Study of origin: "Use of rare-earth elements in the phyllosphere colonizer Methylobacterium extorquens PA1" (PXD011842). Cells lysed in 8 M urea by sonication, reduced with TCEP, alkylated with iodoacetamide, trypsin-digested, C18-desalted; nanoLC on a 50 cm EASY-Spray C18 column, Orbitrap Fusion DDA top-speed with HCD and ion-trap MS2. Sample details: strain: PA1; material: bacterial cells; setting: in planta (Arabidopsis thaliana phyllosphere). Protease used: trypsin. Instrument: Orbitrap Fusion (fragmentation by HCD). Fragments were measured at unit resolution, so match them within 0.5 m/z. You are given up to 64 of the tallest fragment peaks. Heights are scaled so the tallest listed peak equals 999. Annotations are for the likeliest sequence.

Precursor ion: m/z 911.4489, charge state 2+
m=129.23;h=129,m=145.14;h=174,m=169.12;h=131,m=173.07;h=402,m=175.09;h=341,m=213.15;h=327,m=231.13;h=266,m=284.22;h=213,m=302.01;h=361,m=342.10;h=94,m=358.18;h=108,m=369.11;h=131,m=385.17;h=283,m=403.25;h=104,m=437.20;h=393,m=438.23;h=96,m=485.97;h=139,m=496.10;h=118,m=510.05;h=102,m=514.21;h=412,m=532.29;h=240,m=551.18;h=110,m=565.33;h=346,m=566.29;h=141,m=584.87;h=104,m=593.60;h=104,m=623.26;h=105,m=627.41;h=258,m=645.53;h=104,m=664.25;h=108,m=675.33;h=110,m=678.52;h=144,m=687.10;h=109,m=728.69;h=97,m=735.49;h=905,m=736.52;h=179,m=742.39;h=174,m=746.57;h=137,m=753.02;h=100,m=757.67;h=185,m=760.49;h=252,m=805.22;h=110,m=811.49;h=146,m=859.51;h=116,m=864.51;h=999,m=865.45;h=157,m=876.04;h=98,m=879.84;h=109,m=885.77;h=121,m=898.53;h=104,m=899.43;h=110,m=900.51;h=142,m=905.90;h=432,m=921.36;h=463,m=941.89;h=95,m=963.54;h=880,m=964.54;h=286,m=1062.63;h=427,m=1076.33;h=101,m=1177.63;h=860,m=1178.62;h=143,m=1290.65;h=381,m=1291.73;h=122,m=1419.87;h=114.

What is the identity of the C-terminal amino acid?
Arginine, R.

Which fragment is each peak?
175.09 = y1 +R, 437.20 = y3 +FD, 565.33 = y4 +Q, 678.52 = y5 +L, 735.49 = y6 +G, 864.51 = y7 +E, 963.54 = y8 +V, 1062.63 = y9 +V, 1177.63 = y10 +D, 1290.65 = y11 +L, 1419.87 = y12 +E, 173.07 = b2 +TA, 302.01 = b3 +E, 403.25 = b4 +T, 532.29 = b5 +E, 645.53 = b6 +L, 760.49 = b7 +D, 859.51 = b8 +V, 284.22 = b3-H2O, 385.17 = b4-H2O, 514.21 = b5-H2O, 627.41 = b6-H2O, 742.39 = b7-H2O, 145.14 = a2, 438.23 = y3 isotope, 566.29 = y4 isotope, 736.52 = y6 isotope, 865.45 = y7 isotope, 964.54 = y8 isotope, 1178.62 = y10 isotope, 1291.73 = y11 isotope

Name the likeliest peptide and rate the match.
TAETELDVVEGLQFDR
Chance of being right: 99%

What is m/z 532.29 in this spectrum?
Peak at m/z 532.29, assigned b5: the first 5 residues (TAETE), charge 1+.